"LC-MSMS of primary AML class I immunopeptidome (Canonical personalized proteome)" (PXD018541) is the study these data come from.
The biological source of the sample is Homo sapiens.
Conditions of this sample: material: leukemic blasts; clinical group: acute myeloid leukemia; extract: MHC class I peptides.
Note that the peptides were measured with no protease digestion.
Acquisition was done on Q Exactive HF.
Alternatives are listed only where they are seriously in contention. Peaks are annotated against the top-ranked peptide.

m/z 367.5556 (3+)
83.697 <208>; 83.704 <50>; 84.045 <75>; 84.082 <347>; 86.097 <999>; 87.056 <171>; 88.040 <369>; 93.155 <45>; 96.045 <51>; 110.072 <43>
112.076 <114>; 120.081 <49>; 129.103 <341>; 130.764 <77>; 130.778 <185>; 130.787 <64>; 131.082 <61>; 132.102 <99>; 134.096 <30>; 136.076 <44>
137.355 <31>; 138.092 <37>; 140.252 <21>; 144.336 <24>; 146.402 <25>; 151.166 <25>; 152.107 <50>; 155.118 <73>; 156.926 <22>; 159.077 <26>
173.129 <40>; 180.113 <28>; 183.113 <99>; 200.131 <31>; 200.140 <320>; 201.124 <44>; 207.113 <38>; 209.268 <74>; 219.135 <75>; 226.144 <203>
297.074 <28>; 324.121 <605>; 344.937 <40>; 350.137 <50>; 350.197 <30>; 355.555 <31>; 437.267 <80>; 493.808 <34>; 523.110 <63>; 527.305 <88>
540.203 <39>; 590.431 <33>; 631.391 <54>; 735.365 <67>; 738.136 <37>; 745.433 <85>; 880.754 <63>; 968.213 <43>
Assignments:
y1 +L	132.102
y2 +S	219.135
y5 +RQK	631.391
y6 +N	745.433
y7^2 +K	437.267
y8^2 +L	493.808
y2-H2O	201.124
a1	87.056
a2	200.140
internal KNRQ	527.305
imm(Q-NH3)	84.045
imm(K-NH3)	84.082
imm(L/I)	86.097
Matches:
1. NLKNRQKSL [99%]
PTMs: none
Mass error: -1.1 ppm
Bonds covered: 6 of 8
Source protein: G patch domain-containing protein 11 (GPATCH11, Q8N954)
Organism: Homo sapiens
Order not shown by the fragments: R5-K7